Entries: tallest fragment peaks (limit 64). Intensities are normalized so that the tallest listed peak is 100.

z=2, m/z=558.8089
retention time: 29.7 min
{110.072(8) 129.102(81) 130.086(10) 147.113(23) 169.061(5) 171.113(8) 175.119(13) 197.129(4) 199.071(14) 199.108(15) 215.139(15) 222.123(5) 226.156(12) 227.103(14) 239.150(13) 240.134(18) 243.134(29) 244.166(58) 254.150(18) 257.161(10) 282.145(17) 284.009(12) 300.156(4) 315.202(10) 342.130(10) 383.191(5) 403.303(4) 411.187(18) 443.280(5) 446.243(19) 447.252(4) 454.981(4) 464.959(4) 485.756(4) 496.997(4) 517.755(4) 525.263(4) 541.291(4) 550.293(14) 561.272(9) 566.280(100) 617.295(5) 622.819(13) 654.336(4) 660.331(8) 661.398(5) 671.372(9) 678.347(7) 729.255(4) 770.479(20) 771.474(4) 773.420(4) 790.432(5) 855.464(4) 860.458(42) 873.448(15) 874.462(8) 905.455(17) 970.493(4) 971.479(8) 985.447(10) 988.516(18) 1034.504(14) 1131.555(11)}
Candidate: KQSLVDMAPK
Probability: 0.99
Mass error: +2.1 ppm | Backbone bonds with an ion: 9 of 9 | Neutral mass: 1115.603 Da | Order not fixed by the main ion series: none
Matched peaks:
{110.072(8)[?] 129.102(81)[y(1)-18] 130.086(10)[y(1)-17] 147.113(23)[y(1)] 169.061(5)[?] 171.113(8)[?] 175.119(13)[?] 197.129(4)[?] 199.071(14)[?] 199.108(15)[?] 215.139(15)[?] 222.123(5)[?] 226.156(12)[y(2)-18] 227.103(14)[?] 239.150(13)[b(2)-18] 240.134(18)[b(2)-17] 243.134(29)[?] 244.166(58)[y(2)] 254.150(18)[?] 257.161(10)[b(2)] 282.145(17)[?] 284.009(12)[?] 300.156(4)[?] 315.202(10)[y(3)] 342.130(10)[?] 383.191(5)[?] 403.303(4)[?] 411.187(18)[?] 443.280(5)[?] 446.243(19)[y(4)] 447.252(4)[?] 454.981(4)[?] 464.959(4)[?] 485.756(4)[b(9)^2] 496.997(4)[?] 517.755(4)[?] 525.263(4)[?] 541.291(4)[?] 550.293(14)[p-17^2] 561.272(9)[y(5)] 566.280(100)[?] 617.295(5)[?] 622.819(13)[?] 654.336(4)[b(6)-17] 660.331(8)[y(6)] 661.398(5)[?] 671.372(9)[b(6)] 678.347(7)[?] 729.255(4)[?] 770.479(20)[?] 771.474(4)[?] 773.420(4)[y(7)] 790.432(5)[?] 855.464(4)[?] 860.458(42)[y(8)] 873.448(15)[b(8)] 874.462(8)[?] 905.455(17)[?] 970.493(4)[b(9)] 971.479(8)[y(9)-17] 985.447(10)[?] 988.516(18)[y(9)] 1034.504(14)[?] 1131.555(11)[?]}

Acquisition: Sample: Homo sapiens. The technique used to fragment the peptides was HCD.